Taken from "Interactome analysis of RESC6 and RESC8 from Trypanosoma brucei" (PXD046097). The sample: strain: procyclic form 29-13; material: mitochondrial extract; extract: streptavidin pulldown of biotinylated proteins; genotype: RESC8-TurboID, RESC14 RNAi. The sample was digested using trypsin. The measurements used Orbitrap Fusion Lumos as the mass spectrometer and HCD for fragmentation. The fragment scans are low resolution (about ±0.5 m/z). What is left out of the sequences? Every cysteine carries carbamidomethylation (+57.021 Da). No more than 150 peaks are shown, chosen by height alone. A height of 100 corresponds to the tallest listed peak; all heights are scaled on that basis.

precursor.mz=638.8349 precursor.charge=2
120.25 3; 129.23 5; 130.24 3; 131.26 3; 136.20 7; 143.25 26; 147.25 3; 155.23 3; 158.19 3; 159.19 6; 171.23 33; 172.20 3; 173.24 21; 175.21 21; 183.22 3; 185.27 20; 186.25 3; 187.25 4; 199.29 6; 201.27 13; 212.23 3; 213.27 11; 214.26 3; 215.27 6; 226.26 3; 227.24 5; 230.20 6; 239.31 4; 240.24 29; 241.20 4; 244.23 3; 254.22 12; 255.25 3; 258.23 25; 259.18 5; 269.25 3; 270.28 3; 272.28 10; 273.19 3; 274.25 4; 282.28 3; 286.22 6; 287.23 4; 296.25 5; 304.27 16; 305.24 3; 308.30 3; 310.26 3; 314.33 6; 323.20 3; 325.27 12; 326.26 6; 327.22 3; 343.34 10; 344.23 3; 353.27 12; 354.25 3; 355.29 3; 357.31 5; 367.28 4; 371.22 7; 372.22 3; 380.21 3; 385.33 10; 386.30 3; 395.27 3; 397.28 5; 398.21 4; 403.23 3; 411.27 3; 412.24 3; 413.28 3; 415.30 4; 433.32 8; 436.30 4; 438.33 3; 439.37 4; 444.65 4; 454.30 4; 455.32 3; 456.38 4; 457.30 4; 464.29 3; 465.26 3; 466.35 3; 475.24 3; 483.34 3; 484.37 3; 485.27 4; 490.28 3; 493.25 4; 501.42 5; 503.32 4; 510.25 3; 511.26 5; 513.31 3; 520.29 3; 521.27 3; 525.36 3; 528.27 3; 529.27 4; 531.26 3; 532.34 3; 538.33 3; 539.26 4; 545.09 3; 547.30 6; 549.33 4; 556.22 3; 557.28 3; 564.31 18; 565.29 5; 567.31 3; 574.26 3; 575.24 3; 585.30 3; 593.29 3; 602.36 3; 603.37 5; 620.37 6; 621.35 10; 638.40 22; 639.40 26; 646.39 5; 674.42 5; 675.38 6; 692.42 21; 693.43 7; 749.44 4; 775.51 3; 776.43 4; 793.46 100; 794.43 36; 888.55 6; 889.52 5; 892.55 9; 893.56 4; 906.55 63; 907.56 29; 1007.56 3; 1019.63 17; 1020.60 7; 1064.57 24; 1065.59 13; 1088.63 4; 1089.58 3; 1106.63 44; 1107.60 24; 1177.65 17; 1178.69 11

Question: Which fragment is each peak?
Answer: 793.46 [y6], 906.55 [y7], 1106.63 [y9], 794.43 [y6 13C], 171.23 [b2], 907.56 [y7 13C], 240.24 [b3-H2O], 143.25 [a2], 258.23 [b3], 1107.60 [y9 13C], 175.21 [y1], 692.42 [y5], 564.31 [y4], 1177.65 [y10], 1019.63 [y8], 304.27 [y2], 353.27 [b4-H2O], 1178.69 [y10 13C], 343.34 [a4], 433.32 [y3], 693.43 [y5 13C], 1020.60 [y8 13C], 230.20 [a3], 888.55 [y7-H2O], 675.38 [y5-NH3], 547.30 [y4-NH3], 286.22 [y2-H2O], 565.29 [y4 13C], 674.42 [y5-H2O], 776.43 [y6-NH3], 1088.63 [y9-H2O], 415.30 [y3-H2O], 158.19 [y1-NH3], 484.37 [b5], 354.25 [b4-H2O 13C]

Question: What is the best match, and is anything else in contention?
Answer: VASLLTQMEER (confidence 99%)

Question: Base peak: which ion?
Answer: The annotation at m/z 793.46 is y6, which stands for the last 6 residues (TQMEER), charge 1+.